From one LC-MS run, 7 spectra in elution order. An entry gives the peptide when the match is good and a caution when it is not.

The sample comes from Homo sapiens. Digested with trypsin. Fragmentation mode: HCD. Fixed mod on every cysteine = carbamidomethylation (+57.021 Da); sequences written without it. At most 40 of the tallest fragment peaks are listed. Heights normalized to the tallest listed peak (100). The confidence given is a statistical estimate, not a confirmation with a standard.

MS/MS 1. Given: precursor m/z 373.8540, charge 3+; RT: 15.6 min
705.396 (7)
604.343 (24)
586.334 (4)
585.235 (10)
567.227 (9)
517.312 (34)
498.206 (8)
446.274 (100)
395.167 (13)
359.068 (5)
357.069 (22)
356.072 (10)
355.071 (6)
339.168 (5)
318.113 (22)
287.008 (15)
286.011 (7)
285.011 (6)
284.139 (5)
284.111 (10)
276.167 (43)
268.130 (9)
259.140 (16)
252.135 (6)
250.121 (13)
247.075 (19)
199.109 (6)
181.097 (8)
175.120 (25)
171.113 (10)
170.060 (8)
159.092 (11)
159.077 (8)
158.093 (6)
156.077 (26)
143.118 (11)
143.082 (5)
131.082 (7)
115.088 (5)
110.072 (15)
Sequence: MDAPTSAAVTR
Confidence in the match: high
Alternative assignments: none found
Fragment ions:
* 446.274 = y4
* 276.167 = y2
* 517.312 = y5
* 175.120 = y1
* 604.343 = y6
* 318.113 = b3
* 247.075 = b2
* 259.140 = y2-NH3
* 143.118 = int. AV-CO
* 585.235 = b6-H2O
* 171.113 = int. AV
* 181.097 = int. PT-H2O
* 159.077 = int. SA
* 498.206 = b5-H2O
* 131.082 = int. SA-CO
* 705.396 = y7
* 199.109 = int. PT
* 158.093 = y1-NH3
* 115.088 = int. AA-CO
* 143.082 = int. AA
* 586.334 = y6-H2O

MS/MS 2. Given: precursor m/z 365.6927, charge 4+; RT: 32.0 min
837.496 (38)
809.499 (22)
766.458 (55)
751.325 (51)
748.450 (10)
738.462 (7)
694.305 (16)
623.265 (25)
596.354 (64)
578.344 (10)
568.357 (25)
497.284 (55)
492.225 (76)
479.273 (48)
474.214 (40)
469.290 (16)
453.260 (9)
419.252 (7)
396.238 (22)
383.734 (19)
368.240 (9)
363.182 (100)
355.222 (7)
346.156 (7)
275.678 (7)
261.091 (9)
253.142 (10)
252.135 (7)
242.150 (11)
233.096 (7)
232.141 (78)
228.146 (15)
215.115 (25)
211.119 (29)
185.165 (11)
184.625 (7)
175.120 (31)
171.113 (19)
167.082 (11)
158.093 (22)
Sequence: ARPATVLGAMEMGR
Confidence in the match: high
Alternative assignments: none found
Fragment ions:
* 363.182 = y3
* 232.141 = y2
* 492.225 = y4
* 596.354 = b6
* 497.284 = b5
* 766.458 = b8
* 751.325 = y7
* 479.273 = b5-H2O
* 474.214 = y4-H2O
* 837.496 = b9
* 175.120 = y1
* 211.119 = b2-NH3
* 568.357 = a6
* 623.265 = y5
* 215.115 = y2-NH3
* 396.238 = b4
* 158.093 = y1-NH3
* 809.499 = a9
* 171.113 = int. LG
* 383.734 = b8²⁺
* 694.305 = y6
* 469.290 = a5
* 228.146 = b2
* 242.150 = int. LGA
* 748.450 = b8-H2O
* 578.344 = b6-H2O
* 261.091 = int. ME
* 368.240 = a4
* 346.156 = y3-NH3
* 419.252 = b9²⁺
* 233.096 = int. ME-CO
* 355.222 = b7²⁺
* 738.462 = a8

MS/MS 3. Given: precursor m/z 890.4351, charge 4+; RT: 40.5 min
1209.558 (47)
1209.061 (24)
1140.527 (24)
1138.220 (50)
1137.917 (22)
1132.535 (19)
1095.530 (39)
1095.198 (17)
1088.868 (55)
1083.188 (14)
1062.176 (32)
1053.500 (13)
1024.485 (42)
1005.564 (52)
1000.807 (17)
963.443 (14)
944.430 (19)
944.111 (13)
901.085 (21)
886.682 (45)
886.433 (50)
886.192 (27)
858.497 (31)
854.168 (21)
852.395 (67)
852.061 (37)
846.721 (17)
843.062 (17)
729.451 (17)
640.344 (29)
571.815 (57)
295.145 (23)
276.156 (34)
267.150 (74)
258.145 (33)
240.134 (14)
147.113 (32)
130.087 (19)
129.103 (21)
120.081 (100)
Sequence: FFGNTWAEMYRNRYWKEHHFEGIALVEK
Confidence in the match: fairly high
Alternative assignments: none found
Fragment ions:
* 120.081 = Imm-F
* 267.150 = a2
* 852.395 = b19³⁺ 13C
* 571.815 = y10²⁺
* 1088.868 = y26³⁺
* 1005.564 = y9
* 1138.220 = b27³⁺
* 1209.558 = b18²⁺ 13C
* 1024.485 = b24³⁺
* 1095.530 = b26³⁺ 13C
* 852.061 = b19³⁺
* 276.156 = y2
* 258.145 = y2-H2O
* 147.113 = y1
* 1062.176 = b25³⁺
* 858.497 = y8
* 640.344 = y11²⁺
* 1140.527 = b17²⁺
* 1209.061 = b18²⁺
* 295.145 = b2
* 129.103 = y1-H2O
* 901.085 = b20³⁺
* 130.087 = y1-NH3
* 729.451 = y7
* 1000.807 = b23³⁺
* 1095.198 = b26³⁺

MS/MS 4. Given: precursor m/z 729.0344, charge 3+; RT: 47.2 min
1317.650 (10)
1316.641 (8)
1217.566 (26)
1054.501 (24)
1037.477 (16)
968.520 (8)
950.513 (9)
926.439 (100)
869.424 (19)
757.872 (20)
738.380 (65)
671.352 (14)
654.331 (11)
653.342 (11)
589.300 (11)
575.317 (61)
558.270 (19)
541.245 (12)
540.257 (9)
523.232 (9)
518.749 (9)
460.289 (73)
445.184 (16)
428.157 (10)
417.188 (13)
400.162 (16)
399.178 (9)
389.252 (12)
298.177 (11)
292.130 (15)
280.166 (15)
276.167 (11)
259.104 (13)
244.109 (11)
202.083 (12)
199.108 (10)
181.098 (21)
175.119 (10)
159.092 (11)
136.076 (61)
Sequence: SNGWILPTVYQGMYN[Deamidated]AITR
Confidence in the match: high
Alternative assignments: none found
Fragment ions:
* 926.439 = y8
* 460.289 = y4
* 738.380 = y6
* 136.076 = Imm-Y
* 575.317 = y5
* 1217.566 = y10
* 1054.501 = y9
* 181.098 = int. PT-H2O
* 757.872 = y13²⁺
* 869.424 = y7
* 558.270 = b5
* 1037.477 = y9-NH3
* 445.184 = b4
* 280.166 = int. PTV-H2O
* 292.130 = int. YQ
* 671.352 = b6
* 259.104 = b3
* 417.188 = a4
* 389.252 = y3
* 541.245 = b5-NH3
* 202.083 = b2
* 159.092 = Imm-W
* 654.331 = b6-NH3
* 298.177 = int. PTV
* 653.342 = b6-H2O
* 276.167 = y2
* 244.109 = int. GW
* 589.300 = int. PTVYQ
* 175.119 = y1
* 428.157 = b4-NH3
* 199.108 = int. PT
* 540.257 = b5-H2O
* 518.749 = y9-H2O²⁺
* 950.513 = b9-H2O
* 968.520 = b9

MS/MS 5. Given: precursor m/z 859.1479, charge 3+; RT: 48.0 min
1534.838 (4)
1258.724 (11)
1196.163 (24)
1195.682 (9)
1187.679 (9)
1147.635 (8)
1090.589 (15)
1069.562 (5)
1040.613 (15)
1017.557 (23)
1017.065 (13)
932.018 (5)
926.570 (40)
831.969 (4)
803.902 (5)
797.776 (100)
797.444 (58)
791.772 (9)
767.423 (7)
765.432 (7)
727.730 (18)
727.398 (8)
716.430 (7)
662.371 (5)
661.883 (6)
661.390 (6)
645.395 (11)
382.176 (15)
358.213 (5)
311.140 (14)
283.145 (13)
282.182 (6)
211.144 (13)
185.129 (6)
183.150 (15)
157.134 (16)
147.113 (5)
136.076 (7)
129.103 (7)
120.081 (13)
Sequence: AIPLFGNSLKPDSLRFQ[Deamidated]LETSLK
Confidence in the match: medium
Alternative assignments: AIPLFGNSLKPDSLRFQLETSLK selected as M+1 [very low]
Fragment ions (top candidate):
* 797.776 = y21³⁺
* 1196.163 = y21²⁺
* 1017.557 = y18²⁺
* 157.134 = a2
* 120.081 = Imm-F
* 727.398 = b14²⁺
* 1147.635 = y20²⁺
* 129.103 = y1-H2O
* 185.129 = b2
* 661.883 = y11²⁺
* 282.182 = b3
* 147.113 = y1
* 932.018 = y16²⁺
* 358.213 = int. PLF
* 831.969 = y14²⁺
* 1534.838 = y13

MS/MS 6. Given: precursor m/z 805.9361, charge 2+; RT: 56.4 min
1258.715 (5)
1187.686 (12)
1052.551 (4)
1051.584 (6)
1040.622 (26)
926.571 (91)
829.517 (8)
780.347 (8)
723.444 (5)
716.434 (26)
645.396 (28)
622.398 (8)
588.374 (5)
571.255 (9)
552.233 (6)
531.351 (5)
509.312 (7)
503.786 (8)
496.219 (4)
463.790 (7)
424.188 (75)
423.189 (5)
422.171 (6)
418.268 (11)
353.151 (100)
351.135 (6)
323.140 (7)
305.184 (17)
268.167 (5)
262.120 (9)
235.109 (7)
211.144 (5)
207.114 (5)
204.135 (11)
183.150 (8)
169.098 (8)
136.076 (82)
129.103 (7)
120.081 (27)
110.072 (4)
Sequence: [Acetyl]-FYAFNPLAGGLLTGK
Confidence in the match: high
Alternative assignments: none found
Fragment ions:
* 353.151 = b2
* 926.571 = y10
* 136.076 = Imm-Y
* 424.188 = b3
* 645.396 = y7
* 120.081 = Imm-F
* 716.434 = y8
* 1040.622 = y11
* 305.184 = y3
* 1187.686 = y12
* 204.135 = y2
* 418.268 = y4
* 262.120 = int. FN
* 571.255 = b4
* 829.517 = y9
* 183.150 = int. PL-CO
* 463.790 = y10²⁺
* 235.109 = int. YA
* 129.103 = y1-H2O
* 509.312 = int. PLAGGL
* 211.144 = int. PL
* 1258.715 = y13
* 588.374 = y6
* 531.351 = y5
* 207.114 = int. YA-CO
* 496.219 = int. YAFN

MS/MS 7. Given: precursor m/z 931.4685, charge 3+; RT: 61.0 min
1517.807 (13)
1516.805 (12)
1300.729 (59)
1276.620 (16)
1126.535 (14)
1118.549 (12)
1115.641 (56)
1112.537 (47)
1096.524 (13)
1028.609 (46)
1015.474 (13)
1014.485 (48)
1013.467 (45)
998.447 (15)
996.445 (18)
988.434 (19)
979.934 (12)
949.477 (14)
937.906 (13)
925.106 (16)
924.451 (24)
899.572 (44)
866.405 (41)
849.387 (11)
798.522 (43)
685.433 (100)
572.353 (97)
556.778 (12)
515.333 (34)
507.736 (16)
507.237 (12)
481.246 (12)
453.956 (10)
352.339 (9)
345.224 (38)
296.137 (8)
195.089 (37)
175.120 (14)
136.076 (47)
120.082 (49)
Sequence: [Acetyl]-GHTEIDTAFVYSEGQSETILGGLGLR
Confidence in the match: fairly high
Alternative assignments: none found
Fragment ions:
* 685.433 = y7
* 572.353 = y6
* 1300.729 = y13
* 1115.641 = y11
* 120.082 = Imm-F
* 136.076 = Imm-Y
* 1028.609 = y10
* 899.572 = y9
* 798.522 = y8
* 345.224 = y3
* 515.333 = y5
* 996.445 = b9-H2O
* 507.736 = b9²⁺
* 175.120 = y1
* 1517.807 = y15 13C
* 1516.805 = y15
* 481.246 = int. AFVY
* 849.387 = b8-H2O